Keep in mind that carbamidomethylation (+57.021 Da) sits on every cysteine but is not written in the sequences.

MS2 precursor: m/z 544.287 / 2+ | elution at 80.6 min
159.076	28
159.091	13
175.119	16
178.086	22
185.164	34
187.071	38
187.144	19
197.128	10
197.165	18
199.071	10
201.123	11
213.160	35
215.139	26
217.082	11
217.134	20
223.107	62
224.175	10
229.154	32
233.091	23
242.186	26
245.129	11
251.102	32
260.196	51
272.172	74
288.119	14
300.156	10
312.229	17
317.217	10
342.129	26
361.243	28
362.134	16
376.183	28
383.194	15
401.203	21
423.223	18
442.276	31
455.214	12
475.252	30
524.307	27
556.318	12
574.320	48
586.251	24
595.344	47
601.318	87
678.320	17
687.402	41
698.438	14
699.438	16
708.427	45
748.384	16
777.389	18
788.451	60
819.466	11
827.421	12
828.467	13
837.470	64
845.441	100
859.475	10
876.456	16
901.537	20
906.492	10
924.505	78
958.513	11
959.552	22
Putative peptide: YSELAYTIK
Confidence: 0.99
Alternatives: none in contention
Chemical formula: C51H78N10O16
Intensity explained: 31%
Cleavages seen: 7 of 8
Protein's organism: Aquifex aeolicus
Precursor neutral mass: 1086.559 Da
Termini: one end was not made by the enzyme
Order taken from the database: I8-K9
Peaks accounted for: {"a2": 223.107, "b2-H2O": 233.091, "y2-H2O": 242.186, "b2": 251.102, "y2": 260.196, "y3": 361.243, "b3-H2O": 362.134, "int(SELA)": 401.203, "y4": 524.307, "y5": 595.344, "y6": 708.427, "y7-H2O": 819.466, "y7": 837.470, "y8-H2O": 906.492, "y8": 924.505}

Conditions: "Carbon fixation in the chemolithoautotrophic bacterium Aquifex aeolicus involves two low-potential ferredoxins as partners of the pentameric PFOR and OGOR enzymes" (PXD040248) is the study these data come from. Origin (species): Aquifex aeolicus. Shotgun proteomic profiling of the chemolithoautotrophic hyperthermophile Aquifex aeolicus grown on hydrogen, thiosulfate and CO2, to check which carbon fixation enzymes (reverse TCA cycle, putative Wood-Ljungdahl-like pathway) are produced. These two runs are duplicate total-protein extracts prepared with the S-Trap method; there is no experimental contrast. Sample conditions: strain: VF5; material: cells; medium: SME mineral medium with thiosulfate under H2/CO2; time: late exponential phase; extract: total protein extract (5% SDS), S-Trap digestion. enzyme=trypsin. Spectra were recorded on Q Exactive using HCD fragmentation.